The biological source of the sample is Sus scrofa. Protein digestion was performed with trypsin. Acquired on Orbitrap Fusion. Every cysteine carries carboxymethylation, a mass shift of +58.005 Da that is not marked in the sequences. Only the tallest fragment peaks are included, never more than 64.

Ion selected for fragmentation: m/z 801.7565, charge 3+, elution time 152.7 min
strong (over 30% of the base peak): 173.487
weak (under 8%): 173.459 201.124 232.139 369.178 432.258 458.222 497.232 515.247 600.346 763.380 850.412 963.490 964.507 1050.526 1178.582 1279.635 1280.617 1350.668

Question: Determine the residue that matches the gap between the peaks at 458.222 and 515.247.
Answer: The gap comes to 57.025. The residue that fits is glycine (G), residue mass 57.021.

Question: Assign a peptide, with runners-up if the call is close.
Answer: {"DLSAAGIGLLAAATQSLSM(diox)PASLGR": "90%"}

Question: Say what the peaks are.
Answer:
a2	201.12
y2	232.14
b4-H2O	369.18
y4	432.26
b5	458.22
b6-H2O	497.23
b6	515.25
y6	600.35
y7	763.38
y8	850.41
y9	963.49
y20-H2O++	964.51
y10	1050.53
y11	1178.58
y12	1279.64
y13	1350.67

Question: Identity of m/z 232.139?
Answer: You are looking at y2 at m/z 232.139, which corresponds to the last 2 residues (GR), charge 1+.